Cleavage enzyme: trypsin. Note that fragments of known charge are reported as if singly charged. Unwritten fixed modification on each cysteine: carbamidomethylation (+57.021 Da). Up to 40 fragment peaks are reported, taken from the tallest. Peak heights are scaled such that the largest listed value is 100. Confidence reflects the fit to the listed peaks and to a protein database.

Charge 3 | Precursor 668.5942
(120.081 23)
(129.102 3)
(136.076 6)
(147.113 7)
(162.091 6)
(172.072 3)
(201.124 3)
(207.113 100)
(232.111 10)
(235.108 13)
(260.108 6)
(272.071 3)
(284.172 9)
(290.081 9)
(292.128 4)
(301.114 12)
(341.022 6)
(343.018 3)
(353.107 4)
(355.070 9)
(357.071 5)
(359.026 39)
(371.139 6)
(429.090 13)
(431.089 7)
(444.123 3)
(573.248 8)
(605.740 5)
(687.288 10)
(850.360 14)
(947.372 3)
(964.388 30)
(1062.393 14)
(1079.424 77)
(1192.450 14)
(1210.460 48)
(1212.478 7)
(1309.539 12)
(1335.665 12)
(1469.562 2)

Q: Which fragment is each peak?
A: {"147.113": "y1+", "284.172": "y2+", "207.113": "y3++", "573.248": "y4+", "687.288": "y5+", "850.360": "y6+", "964.388": "y7+", "1079.424": "y8+", "1210.460": "y9+", "605.740": "y9++", "1309.539": "y10+", "1469.562": "y11+", "235.108": "b2+", "292.128": "b3+", "129.102": "y1-H2O+", "947.372": "y7-NH3+", "1062.393": "y8-NH3+", "1192.450": "y9-H2O+", "172.072": "internal-GN", "232.111": "internal-CV-CO", "260.108": "internal-CV", "272.071": "internal-EC-H2O", "290.081": "internal-EC", "301.114": "internal-GNE", "120.081": "imm(F)", "136.076": "imm(Y)"}

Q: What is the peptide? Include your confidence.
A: SFGNECVMN(+0.98)NYNCEHK, 95%

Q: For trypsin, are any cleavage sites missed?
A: None were missed.

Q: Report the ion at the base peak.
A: It is y3++ at m/z 207.113: the last 3 residues (EHK), charge 2+.